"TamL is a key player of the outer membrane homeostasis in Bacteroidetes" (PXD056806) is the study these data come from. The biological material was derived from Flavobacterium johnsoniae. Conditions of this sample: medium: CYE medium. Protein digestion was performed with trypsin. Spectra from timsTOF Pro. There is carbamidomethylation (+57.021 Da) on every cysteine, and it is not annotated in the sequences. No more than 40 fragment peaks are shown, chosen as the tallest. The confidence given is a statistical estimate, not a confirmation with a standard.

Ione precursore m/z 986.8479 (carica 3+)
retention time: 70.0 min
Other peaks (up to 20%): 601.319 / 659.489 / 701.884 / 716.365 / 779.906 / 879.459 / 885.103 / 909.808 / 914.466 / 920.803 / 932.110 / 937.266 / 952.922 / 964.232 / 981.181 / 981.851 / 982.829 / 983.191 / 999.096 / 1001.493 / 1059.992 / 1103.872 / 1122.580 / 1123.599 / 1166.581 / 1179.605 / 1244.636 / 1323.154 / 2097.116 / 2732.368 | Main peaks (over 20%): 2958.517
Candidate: LISSAENFPEIAKPVFDKIHESNASSK, probability 90%
Precursor mass error: +2.8 ppm | Matched intensity: 76% | From protein: Fused isobutyryl-CoA mutase (icmF, A5FHG1) | Protein positions: 169-195 | Species: Flavobacterium johnsoniae | Precursor neutral mass: 2957.522 Da | Order not shown by the fragments: S4-E6, P9-I11, A12-K13, P14-K27
Matched peaks: [(2958.517, "parent"), (2097.116, "y19"), (2732.368, "y25"), (981.181, "parent-NH3³⁺"), (1122.580, "y20²⁺"), (1179.605, "y21²⁺"), (879.459, "y16²⁺"), (601.319, "b6"), (779.906, "y14²⁺"), (1323.154, "y24²⁺")]